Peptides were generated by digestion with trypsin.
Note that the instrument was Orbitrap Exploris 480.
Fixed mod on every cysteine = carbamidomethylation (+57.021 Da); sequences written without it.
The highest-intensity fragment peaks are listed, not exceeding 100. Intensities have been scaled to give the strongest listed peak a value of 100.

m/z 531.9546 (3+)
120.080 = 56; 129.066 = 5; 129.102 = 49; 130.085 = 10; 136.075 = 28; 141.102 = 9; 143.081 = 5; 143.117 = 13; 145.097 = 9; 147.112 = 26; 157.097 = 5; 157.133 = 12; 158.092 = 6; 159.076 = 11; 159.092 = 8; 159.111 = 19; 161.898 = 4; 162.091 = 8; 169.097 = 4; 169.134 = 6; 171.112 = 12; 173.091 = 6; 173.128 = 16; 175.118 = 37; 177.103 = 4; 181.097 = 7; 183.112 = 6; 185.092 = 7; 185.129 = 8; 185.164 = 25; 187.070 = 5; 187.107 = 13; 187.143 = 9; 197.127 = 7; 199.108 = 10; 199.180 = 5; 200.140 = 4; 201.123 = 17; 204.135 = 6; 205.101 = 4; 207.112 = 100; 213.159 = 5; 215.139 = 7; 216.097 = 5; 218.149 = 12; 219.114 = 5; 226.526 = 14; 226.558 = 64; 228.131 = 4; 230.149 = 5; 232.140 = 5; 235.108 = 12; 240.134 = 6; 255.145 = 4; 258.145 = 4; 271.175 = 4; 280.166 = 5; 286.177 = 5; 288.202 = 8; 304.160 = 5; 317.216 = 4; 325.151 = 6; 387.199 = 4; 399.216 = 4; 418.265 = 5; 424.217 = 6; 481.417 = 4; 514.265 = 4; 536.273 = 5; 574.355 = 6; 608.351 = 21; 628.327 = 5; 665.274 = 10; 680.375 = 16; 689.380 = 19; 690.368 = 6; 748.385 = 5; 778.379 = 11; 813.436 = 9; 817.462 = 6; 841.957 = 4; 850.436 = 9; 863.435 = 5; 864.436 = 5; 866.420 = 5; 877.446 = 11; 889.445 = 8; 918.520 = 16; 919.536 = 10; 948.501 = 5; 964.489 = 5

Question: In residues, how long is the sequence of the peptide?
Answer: Number of residues: 16.

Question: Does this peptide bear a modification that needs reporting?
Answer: No modification to report.

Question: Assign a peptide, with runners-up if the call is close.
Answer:
1) SFGSPTVTKDGVTVAK [confident]

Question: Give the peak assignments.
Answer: Imm-F (120.08); y(1)-H2O (129.10); y(1)-NH3 (130.09); y(1) (147.11); y(3)++ (159.11); y(2)-H2O (200.14); y(2)-NH3 (201.12); a(2) (207.11); y(2) (218.15); b(2) (235.11); internal GVT-H2O (240.13); internal GVT (258.15); y(3) (317.22); y(4) (418.27); y(6) (574.36); y(12)++ (608.35); y(14)++ (680.38); y(7) (689.38); y(8) (817.46); y(9) (918.52)

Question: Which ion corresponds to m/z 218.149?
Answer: Assignment for m/z 218.149: y(2), i.e. the last 2 residues (AK), charge 1+.

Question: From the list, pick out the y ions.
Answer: y1, y2, y3, y4, y6, y7, y8, y9, y12 and y14.